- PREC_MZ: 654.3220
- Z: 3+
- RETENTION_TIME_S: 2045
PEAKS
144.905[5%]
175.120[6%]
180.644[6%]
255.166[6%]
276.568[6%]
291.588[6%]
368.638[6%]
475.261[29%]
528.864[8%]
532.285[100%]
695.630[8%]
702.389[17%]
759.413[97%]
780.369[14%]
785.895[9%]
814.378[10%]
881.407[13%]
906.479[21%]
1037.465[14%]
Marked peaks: y1+ 175.120 | y5+ 475.261 | y6+ 532.285 | y8+ 702.389 | y9+ 759.413 | b7+ 780.369 | b8+ 881.407 | y10+ 906.479 | b10-H2O+ 1037.465
Proposed sequence: SYRQSSATSSFGGLGGGSVR (highly likely)
Modified residues: none; Theoretical neutral mass: 1959.9399 Da; Mass error: +2.2 ppm; Bonds covered: 8 of 19; Protein's organism: Homo sapiens; Residues whose order the peaks leave open: S1-A7, G13-L14, G16-V19

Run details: The sample material stems from Homo sapiens. The workflow contained no protease digestion step. Instrument used: Q Exactive HF.